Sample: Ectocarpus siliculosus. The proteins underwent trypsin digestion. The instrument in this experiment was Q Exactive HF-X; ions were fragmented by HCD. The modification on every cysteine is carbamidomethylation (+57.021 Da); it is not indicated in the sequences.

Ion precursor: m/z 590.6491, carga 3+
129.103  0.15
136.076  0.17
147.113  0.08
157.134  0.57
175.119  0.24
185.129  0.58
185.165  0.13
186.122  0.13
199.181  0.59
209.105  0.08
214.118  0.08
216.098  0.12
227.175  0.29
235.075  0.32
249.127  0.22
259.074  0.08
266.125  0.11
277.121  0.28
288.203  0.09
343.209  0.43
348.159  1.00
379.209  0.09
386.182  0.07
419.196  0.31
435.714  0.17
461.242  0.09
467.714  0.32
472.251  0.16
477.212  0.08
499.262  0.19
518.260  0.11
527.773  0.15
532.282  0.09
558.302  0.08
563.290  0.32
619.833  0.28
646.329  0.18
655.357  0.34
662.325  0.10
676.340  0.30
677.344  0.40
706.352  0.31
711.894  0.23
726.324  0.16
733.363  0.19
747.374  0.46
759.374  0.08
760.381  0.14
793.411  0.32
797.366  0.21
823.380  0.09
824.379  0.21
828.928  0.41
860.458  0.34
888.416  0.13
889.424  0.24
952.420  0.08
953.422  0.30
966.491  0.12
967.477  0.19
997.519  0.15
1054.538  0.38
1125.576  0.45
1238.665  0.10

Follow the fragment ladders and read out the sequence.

The precursor at m/z 590.6491, charge 3+, has a neutral mass of 1768.925 Da.

Here is the y series, read from the C-terminus and starting from water plus a proton (19.018):
y1 175.119: +156.101 = R
y? 646.329: +471.210 = residues left unassigned
y? 747.374: +101.045 = T
y? 860.458: +113.084 = L/I
y? 997.519: +137.061 = H
y? 1054.538: +57.019 = G
y? 1125.576: +71.038 = A
y? 1238.665: +113.089 = L/I
Delta (MH+ - last y): 531.27 = residues left unassigned

Stepping through the b ions from the N-terminus, beginning from a proton (1.007):
b2 185.129: +184.122 = a gap that may be A + L/I (this step gives no order)
b3 348.159: +163.030 = M(+31.99)
b4 461.242: +113.083 = L/I
b5 532.282: +71.040 = A

So far the sequence reads [184.122 Da]M(diox)LALAGHLT[471.210 Da]R, with masses in place of the unread parts. L stands for leucine or isoleucine, which have the same mass.

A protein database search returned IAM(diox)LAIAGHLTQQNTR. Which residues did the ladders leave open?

Gap 184.122 -> IA (184.121)
Gap 471.210 -> QQNT (471.208)
The peptide's calculated mass is 1768.925 Da.

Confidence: 90%
Fragment ions: [(348.16, "b3"), (185.13, "b2"), (157.13, "a2"), (747.37, "y6"), (1125.58, "y10"), (828.93, "y15(2+)"), (1054.54, "y9"), (860.46, "y7"), (655.36, "y12(2+)"), (563.29, "y10(2+)"), (235.08, "internal AM(diox)"), (793.41, "y14(2+)"), (419.20, "internal AM(diox)LA"), (277.12, "internal M(diox)L"), (619.83, "y11(2+)"), (175.12, "y1"), (711.89, "y13(2+)"), (249.13, "internal M(diox)L-CO"), (499.26, "y8(2+)"), (646.33, "y5"), (527.77, "y9(2+)"), (997.52, "y8"), (216.10, "internal NT"), (266.13, "internal AGH"), (1238.67, "y11"), (461.24, "b4"), (379.21, "internal IAGH"), (532.28, "b5")]